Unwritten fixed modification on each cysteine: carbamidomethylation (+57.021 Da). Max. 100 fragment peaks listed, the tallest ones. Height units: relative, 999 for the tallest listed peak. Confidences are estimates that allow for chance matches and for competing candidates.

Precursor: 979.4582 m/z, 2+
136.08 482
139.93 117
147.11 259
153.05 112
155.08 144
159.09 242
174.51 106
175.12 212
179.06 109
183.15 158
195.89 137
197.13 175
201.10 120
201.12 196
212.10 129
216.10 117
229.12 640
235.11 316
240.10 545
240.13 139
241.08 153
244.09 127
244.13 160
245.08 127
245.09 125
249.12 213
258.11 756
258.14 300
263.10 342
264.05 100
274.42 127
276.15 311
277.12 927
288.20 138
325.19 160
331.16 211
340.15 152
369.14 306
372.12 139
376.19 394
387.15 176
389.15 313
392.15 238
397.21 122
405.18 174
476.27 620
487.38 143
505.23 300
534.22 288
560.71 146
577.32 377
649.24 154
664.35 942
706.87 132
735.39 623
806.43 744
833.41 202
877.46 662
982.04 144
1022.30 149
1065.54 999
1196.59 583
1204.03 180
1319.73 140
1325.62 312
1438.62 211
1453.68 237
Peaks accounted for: 147.11 (y1 +K); 276.15 (y2 +E); 476.27 (y4 +SL); 577.32 (y5 +T); 664.35 (y6 +S); 735.39 (y7 +A); 806.43 (y8 +A); 877.46 (y9 +A); 1196.59 (y12 +M[Oxidation]AT); 1325.62 (y13 +E); 1453.68 (y14 +Q); 229.12 (b2 +LD); 376.19 (b3 +F); 505.23 (b4 +E); 258.14 (y2-H2O); 201.12 (a2); 244.13 (int ATA); 331.16 (int AAST); 369.14 (int EQE-H2O); 387.15 (int EQE); 392.15 (int DFE); 405.18 (int FEQ); 534.22 (int FEQE)
What it could be:
- LDFEQEM[Oxidation]ATAAASTSLEK [confident, 99%]
Elemental formula: C82H132N20O33S
Theoretical neutral mass: 1956.8986 Da
Intensity explained: 48%
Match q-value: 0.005

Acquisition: The study examines how daily physiological rhythms and diel vertical migration affect the metabolism of the subtropical copepod Pleuromamma xiphias. Individual copepods were collected in plankton tows at different times of day, representing different phases of migration, and were analysed by label-free proteomics with repeat injections. Conditions of this sample: organism: Pleuromamma xiphias; material: whole body (single copepod); setting: open ocean, subtropical Atlantic, plankton tow. Protein digestion was performed with trypsin. Precursors were fragmented using HCD; instrument: Q Exactive.